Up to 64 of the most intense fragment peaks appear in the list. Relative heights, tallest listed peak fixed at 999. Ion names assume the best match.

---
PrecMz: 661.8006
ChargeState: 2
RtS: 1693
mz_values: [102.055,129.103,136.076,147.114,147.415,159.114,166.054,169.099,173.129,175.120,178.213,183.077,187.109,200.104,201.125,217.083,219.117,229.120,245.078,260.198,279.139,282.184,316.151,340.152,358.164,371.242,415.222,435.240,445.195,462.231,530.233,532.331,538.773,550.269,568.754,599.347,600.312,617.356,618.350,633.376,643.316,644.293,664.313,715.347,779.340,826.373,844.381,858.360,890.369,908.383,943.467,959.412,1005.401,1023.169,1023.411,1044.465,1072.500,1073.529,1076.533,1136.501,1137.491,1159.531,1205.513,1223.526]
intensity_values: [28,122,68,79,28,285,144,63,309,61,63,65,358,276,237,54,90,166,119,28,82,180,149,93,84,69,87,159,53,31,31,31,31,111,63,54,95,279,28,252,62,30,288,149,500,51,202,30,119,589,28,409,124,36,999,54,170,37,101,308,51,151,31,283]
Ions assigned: 102.055 [imm(E)], 159.114 [a2], 166.054 [y1], 169.099 [b2-H2O], 173.129 [internal SL-CO], 187.109 [b2], 201.125 [internal SL], 217.083 [internal DE-CO], 229.120 [internal LD], 245.078 [internal DE], 279.139 [y2], 282.184 [b3-H2O], 316.151 [internal SLD], 340.152 [internal LDE-H2O], 358.164 [internal LDE], 371.242 [y3-CH4SO], 415.222 [b4], 435.240 [y3], 445.195 [internal SLDE], 550.269 [y4], 568.754 [y9²⁺], 600.312 [y5-CH4SO], 664.313 [y5], 715.347 [y6-CH4SO], 779.340 [y6], 844.381 [y7-CH4SO], 890.369 [y7-H2O], 908.383 [y7], 959.412 [y8-CH4SO], 1005.401 [y8-H2O], 1023.411 [y8], 1044.465 [b9], 1072.500 [y9-CH4SO], 1136.501 [y9], 1137.491 [y9 13C], 1159.531 [y10-CH4SO], 1205.513 [y10-H2O], 1223.526 [y10]
Ranked matches:
1. VSLDEDNDRLM[Oxidation]: 99%
Modifications: oxidation on M11
Molecular formula: C52H87N15O23S
Monoisotopic mass: 1321.5820 Da
Mass error: +3.5 ppm
Explained intensity: 79%
Backbone bonds with an ion: 10 of 10
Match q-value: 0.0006

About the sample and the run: Recorded for this sample: run type: standard; material: synthetic tryptic peptide pool. How were the spectra acquired? On Orbitrap Fusion ETD, using HCD. The peptides are synthetic standards.